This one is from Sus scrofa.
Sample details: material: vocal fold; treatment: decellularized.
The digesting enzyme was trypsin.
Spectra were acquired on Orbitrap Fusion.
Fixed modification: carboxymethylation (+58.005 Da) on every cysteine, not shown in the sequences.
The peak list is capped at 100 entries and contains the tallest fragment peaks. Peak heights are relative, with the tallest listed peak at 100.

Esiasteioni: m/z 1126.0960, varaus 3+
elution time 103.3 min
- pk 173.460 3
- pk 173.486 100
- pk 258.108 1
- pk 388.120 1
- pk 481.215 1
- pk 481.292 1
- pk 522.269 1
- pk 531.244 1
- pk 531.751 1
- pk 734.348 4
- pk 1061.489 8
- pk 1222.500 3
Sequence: QECCCALKGEGWGDPCELCPTEPDEAFR
Probability: 60%
Other candidates: -
Observed mass: 3375.266 Da
Fragment assignments:
- y9, 1061.489
- y6, 734.348
- y10, 1222.500
- y9^2 iso1, 531.751
- y9^2, 531.244
- b2, 258.108
- y4, 522.269